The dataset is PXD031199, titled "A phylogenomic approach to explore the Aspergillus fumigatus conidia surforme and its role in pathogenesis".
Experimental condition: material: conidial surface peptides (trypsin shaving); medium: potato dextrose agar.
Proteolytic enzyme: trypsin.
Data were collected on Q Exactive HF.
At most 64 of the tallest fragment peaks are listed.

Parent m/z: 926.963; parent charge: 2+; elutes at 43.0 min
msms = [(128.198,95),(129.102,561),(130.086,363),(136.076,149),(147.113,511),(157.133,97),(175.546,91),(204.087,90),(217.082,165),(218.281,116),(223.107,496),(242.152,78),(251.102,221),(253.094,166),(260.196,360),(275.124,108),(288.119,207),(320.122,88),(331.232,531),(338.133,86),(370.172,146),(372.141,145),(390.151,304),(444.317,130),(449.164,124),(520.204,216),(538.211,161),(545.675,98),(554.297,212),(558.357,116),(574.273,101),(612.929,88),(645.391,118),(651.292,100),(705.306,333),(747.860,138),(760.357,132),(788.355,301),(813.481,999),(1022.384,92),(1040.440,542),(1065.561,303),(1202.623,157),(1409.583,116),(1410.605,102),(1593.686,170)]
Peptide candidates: {"SYSEALHHDPASGGIALK": 0.99}
Formula: C81H125N23O27
Monoisotopic mass: 1851.9115 Da
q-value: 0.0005
Protein: BYS1 domain protein, putative (AFUA_5G01990, Q4WE72)
Precursor neutral mass: 1851.911 Da
Residues the ladder does not order: S1-Y2, E4-A5, H8-D9, P10-A11
Marked peaks: 813.481: y9; 129.102: y1-H2O; 1040.440: b9; 331.232: y3; 147.113: y1; 223.107: a2; 130.086: y1-NH3; 260.196: y2; 705.306: b14²⁺; 390.151: int HHD; 1065.561: y11; 788.355: b7; 251.102: b2; 520.204: b5-H2O; 288.119: int SEA; 253.094: int HD; 217.082: int SE; 538.211: b5; 1202.623: y12; 136.076: imm Y; 370.172: int PASGG; 760.357: a7; 444.317: y4; 449.164: b4-H2O; 645.391: y7; 558.357: y6; 275.124: int HH; 651.292: b6; 320.122: b3-H2O; 338.133: b3